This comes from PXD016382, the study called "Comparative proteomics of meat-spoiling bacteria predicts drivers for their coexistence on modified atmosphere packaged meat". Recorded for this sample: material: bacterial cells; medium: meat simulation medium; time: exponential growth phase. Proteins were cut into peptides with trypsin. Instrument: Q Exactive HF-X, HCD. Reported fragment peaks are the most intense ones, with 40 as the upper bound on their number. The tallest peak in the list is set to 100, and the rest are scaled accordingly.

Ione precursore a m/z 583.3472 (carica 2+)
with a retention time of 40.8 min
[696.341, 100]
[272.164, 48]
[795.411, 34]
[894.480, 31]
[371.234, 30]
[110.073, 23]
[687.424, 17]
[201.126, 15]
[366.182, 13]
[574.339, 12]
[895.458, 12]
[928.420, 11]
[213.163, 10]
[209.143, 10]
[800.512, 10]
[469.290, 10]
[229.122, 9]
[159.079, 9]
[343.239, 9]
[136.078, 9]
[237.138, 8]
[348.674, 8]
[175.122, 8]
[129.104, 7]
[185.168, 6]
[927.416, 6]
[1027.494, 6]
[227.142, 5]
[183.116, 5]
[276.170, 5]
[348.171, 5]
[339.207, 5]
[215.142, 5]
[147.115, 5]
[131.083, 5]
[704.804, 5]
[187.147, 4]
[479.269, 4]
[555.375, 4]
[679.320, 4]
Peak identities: 110.07: imm(H), 175.12: y1, 201.13: a2, 229.12: b2, 348.17: b3-H2O, 366.18: b3, 469.29: y8^2, 479.27: b4, 574.34: y5, 687.42: y6, 800.51: y7
First choice: LDHLLAQSLR
Assignment confidence: 0.99
Next best: n/a
Elemental formula: C51H88N16O15
Explained intensity: 24%
Observed mass: 1164.680 Da